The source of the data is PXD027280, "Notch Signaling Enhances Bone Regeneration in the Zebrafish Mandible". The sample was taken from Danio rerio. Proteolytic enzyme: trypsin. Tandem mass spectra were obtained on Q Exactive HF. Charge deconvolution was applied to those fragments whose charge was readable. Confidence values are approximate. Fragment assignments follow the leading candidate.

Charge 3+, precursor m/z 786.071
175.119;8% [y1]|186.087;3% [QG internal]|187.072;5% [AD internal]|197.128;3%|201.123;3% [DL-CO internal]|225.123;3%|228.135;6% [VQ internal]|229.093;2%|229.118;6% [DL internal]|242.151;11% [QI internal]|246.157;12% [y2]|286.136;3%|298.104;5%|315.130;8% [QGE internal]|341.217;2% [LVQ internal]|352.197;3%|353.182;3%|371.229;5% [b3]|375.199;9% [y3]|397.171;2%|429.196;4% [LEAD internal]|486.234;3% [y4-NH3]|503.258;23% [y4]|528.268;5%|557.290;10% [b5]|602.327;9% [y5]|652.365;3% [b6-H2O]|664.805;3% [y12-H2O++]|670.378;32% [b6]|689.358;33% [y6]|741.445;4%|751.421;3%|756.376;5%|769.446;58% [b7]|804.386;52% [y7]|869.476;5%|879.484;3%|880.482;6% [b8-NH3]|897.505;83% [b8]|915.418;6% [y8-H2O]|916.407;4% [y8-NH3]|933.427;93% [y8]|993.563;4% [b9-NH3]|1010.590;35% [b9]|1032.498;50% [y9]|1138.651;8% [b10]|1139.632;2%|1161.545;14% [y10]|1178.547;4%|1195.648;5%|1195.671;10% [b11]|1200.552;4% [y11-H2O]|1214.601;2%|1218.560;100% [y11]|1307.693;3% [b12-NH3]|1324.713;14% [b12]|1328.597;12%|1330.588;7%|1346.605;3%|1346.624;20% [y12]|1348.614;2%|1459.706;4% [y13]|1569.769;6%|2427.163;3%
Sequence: KLEADLVQIQGEVEDSVQEAR
Match confidence: confident
PTMs: none | Molecular formula: C99H166N28O38 | Calculated monoisotopic mass: 2355.1918 Da | Matched intensity: 89% | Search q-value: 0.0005 | Measured neutral mass: 2355.191 Da